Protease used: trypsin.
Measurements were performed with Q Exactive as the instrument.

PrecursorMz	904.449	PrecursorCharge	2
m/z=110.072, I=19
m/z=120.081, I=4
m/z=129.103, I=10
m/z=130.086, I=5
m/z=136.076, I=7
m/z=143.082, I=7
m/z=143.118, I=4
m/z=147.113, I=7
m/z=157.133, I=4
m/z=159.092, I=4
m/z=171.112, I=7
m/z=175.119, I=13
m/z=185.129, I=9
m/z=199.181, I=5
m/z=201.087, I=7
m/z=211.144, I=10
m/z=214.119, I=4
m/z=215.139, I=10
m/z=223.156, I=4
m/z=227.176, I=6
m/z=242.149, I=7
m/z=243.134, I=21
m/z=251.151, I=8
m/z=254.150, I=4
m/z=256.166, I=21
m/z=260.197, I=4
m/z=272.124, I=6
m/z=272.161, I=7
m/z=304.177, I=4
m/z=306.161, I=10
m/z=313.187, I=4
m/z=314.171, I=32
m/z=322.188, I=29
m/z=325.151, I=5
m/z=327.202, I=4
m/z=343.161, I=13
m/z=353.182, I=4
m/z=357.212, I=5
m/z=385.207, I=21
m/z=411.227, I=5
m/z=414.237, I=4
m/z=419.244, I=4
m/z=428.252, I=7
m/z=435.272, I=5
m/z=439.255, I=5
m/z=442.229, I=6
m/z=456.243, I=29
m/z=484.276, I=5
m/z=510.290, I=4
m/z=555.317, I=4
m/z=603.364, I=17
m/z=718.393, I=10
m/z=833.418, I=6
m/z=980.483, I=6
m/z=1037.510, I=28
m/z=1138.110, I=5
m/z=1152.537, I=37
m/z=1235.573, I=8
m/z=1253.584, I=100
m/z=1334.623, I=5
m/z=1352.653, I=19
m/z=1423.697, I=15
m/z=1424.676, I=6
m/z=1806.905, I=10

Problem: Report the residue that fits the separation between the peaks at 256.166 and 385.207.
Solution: The spacing of 129.041 matches glutamate (E), whose residue mass is 129.043.

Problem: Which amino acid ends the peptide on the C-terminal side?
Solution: The residue is arginine (R).

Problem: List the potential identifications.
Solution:
1. AALEAVTN(+0.98)GFDDALIMR (99%)

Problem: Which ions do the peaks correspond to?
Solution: 175.119 y1, 306.161 y2, 419.244 y3, 603.364 y5, 718.393 y6, 833.418 y7, 980.483 y8, 1037.510 y9, 1152.537 y10, 1253.584 y11, 1352.653 y12, 1423.697 y13, 143.082 b2, 256.166 b3, 385.207 b4, 456.243 b5, 555.317 b6, 1235.573 y11-H2O, 357.212 a4, 428.252 a5, 143.118 internal AV-CO, 157.133 internal AL-CO, 171.112 internal AV, 185.129 internal AL, 199.181 internal LI-CO, 201.087 internal EA, 215.139 internal LE-CO, 227.176 internal LI, 243.134 internal LE, 254.150 internal AVT-H2O, 272.161 internal AVT, 314.171 internal ALE, 120.081 imm(F)

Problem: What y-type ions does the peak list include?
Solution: y1, y2, y3, y5, y6, y7, y8, y9, y10, y11, y12 and y13.

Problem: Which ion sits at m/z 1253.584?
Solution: The peak at m/z 1253.584 is the ion y11, which here means the last 11 residues (TNGFDDALIMR), charge 1+.

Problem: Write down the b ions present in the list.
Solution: b2, b3, b4, b5 and b6.

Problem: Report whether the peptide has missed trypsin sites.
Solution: None present.